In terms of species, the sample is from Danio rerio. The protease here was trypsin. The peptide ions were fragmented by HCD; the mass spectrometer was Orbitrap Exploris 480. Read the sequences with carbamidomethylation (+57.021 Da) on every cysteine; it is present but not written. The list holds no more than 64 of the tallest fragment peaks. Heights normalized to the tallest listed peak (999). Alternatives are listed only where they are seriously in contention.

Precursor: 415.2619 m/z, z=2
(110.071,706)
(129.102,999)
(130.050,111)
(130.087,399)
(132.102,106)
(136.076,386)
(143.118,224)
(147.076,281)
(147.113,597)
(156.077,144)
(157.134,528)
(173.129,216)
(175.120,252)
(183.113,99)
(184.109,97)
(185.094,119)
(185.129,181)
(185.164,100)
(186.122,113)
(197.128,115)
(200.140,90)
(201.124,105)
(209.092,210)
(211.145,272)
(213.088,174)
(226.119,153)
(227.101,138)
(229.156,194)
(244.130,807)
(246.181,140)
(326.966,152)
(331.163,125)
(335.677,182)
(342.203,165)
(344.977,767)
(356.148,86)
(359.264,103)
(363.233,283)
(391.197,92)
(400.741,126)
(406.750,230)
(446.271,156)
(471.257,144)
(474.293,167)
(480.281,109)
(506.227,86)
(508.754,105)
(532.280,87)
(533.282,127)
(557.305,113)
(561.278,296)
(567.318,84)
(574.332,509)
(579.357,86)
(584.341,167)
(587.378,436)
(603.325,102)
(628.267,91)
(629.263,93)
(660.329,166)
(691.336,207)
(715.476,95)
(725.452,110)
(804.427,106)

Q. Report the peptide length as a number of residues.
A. It contains 7 residues.

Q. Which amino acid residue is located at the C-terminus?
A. K, that is, lysine.

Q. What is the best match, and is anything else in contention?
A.
1. NKIDLVK	99%

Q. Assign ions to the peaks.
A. {"y1-H2O": 129.102, "y1-NH3": 130.087, "y1": 147.113, "b2-NH3": 226.119, "y2-NH3": 229.156, "y2": 246.181, "internal IDL": 342.203, "y3": 359.264, "p-NH3++": 406.750, "b4": 471.257, "y4": 474.293, "b5-NH3": 567.318, "b5": 584.341, "y5": 587.378, "y6": 715.476}

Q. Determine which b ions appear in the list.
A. b4 and b5.

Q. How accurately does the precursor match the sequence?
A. m/z calculated: 415.2607. Resulting error: +2.8 ppm.

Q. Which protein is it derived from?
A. Eukaryotic translation initiation factor 2 subunit 3 (eif2s3, F1QGW6), residues 190 to 196.

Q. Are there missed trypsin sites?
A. Yes: after K2 (1 in all).